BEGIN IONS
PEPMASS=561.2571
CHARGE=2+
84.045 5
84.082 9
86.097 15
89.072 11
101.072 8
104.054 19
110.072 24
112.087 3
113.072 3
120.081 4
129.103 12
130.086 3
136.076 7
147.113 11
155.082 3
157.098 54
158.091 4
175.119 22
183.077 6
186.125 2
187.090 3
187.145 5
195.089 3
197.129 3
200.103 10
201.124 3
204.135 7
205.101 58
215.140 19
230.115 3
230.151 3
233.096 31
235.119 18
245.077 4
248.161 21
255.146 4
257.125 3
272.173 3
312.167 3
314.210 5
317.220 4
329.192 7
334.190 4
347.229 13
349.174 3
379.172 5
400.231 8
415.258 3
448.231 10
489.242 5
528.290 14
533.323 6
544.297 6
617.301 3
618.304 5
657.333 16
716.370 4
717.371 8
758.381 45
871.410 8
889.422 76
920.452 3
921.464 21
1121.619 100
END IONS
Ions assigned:
175.119	y(1)
272.173	y(2)
329.192	y(3)
400.231	y(4)
528.290	y(5)
657.333	y(6)
758.381	y(7)
889.422	y(8)
233.096	b(2)
158.091	y(1)-NH3
255.146	y(2)-NH3
312.167	y(3)-NH3
871.410	y(8)-H2O
205.101	a(2)
257.125	int(QAG)
84.045	imm(E-H2O)
101.072	imm(Q)
104.054	imm(M)
112.087	imm(R-NH3)
Assignment: TMMTEQAGPR
Assignment confidence: 0.99
Modified residues: none; Formula: C44H76N14O16S2; Bond coverage: 8 of 9; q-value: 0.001; Protein match: F420-dependent glucose-6-phosphate dehydrogenase (fgd2, A0ABY3YS27); Residues: 7-16; Species: Streptomyces rimosus; Observed mass: 1120.500 Da; Peptide ends: one end was not made by the enzyme; Residues whose order the peaks leave open: T1-M2

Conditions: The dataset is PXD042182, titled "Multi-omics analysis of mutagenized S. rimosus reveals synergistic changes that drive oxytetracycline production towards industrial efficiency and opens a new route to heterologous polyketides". Sample organism: Streptomyces rimosus subsp. rimosus. Recorded for this sample: material: cells. Proteins were cut into peptides with trypsin. Acquisition instrument: Q Exactive HF. Multiply charged fragments may be listed at their singly charged m/z, since the data were charge-deconvoluted.